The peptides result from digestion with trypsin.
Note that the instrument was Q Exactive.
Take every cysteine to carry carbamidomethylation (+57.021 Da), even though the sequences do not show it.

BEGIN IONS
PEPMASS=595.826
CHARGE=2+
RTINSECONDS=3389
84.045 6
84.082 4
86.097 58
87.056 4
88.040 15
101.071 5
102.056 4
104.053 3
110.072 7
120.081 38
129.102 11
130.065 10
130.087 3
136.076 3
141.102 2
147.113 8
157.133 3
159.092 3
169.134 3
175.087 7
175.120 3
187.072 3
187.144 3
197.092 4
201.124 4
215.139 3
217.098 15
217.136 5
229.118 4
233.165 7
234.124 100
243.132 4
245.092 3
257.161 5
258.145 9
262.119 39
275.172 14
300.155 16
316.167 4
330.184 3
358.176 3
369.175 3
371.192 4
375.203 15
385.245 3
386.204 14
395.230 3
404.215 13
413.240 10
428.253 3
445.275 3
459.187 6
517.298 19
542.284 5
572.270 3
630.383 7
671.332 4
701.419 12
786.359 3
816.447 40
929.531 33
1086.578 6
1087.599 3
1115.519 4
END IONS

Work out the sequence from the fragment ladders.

The precursor's neutral mass is 1189.637 Da, given m/z 595.826 and charge 2+.

y series | from C-terminus | start H2O + H+ (19.018):
y1 147.113: +128.095 = K
y2 275.172: +128.059 = Q
y3 404.215: +129.043 = E
y4 517.298: +113.083 = L/I
y5 630.383: +113.085 = L/I
y6 701.419: +71.036 = A
y7 816.447: +115.028 = possibly D
y8 929.531: +113.084 = L/I
The gap from the last y ion to the whole peptide (MH+) is 261.11, which corresponds to a gap that could be F + N

b series (read from the N-terminus; start 1.007, a proton):
b2 262.119: +261.112 = a gap that could be F + N
b3 375.203: +113.084 = L/I

From these steps alone: [261.112]L[115.028]ALLEQK. Leu and Ile weigh the same, so both are written L.

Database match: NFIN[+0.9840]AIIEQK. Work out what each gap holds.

NF weighs 261.111, for the gap of 261.112.
N[+0.9840] weighs 115.027, for the gap of 115.028.
The peptide's calculated mass is 1189.634 Da.

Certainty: 99%
Explained peaks:
84.05 imm E-H2O
84.08 imm K-NH3
86.10 imm L/I
87.06 a1+
101.07 imm Q
102.06 imm E
120.08 imm F
129.10 y1-H2O+
130.09 y1-NH3+
147.11 y1+
187.07 internal N[+0.9840]A
201.12 internal IN[+0.9840]-CO
215.14 internal IE-CO
229.12 internal IN[+0.9840]
234.12 a2+
243.13 internal IE
245.09 b2-NH3+
257.16 y2-H2O+
258.15 y2-NH3+
262.12 b2+
275.17 y2+
300.16 internal IN[+0.9840]A
358.18 b3-NH3+
371.19 internal IEQ
375.20 b3+
386.20 y3-H2O+
404.22 y3+
413.24 internal IN[+0.9840]AI
517.30 y4+
630.38 y5+
701.42 y6+
816.45 y7+
929.53 y8+